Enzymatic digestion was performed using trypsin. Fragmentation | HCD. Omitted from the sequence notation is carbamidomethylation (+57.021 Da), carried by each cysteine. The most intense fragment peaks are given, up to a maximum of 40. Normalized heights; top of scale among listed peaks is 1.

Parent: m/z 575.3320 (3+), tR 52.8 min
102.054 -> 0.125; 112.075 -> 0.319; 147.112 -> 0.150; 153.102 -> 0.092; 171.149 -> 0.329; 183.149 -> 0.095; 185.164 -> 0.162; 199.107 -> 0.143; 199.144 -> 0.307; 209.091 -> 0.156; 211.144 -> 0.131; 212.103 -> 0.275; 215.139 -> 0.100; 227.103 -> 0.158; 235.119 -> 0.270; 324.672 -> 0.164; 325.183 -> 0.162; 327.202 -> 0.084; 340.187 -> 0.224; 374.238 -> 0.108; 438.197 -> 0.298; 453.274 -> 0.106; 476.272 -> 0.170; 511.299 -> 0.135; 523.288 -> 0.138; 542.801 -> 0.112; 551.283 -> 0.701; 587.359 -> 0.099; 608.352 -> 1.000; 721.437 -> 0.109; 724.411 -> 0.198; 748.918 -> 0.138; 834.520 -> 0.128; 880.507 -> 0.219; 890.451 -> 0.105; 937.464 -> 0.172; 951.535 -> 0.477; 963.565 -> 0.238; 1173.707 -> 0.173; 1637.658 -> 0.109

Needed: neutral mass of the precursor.
Taking the proton mass 1.00728 off the m/z and then multiplying by 3 gives 1722.974 Da.

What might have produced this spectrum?
  (ac)-PSPNIPIELIPHINK, 0.99

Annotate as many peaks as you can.
608.352 = y5, 551.283 = b5, 112.075 = a1, 438.197 = b4, 212.103 = PN internal, 235.119 = PH internal, 963.565 = y8, 340.187 = PIE internal, 1173.707 = y10, 227.103 = b2, 209.091 = b2-H2O, 147.112 = y1, 199.107 = a2, 523.288 = a5, 511.299 = y4, 211.144 = IP internal, 834.520 = y7, 102.054 = imm(E), 721.437 = y6, 374.238 = y3, 453.274 = IPIE internal, 890.451 = b8, 587.359 = y10 2+, 183.149 = IP-CO internal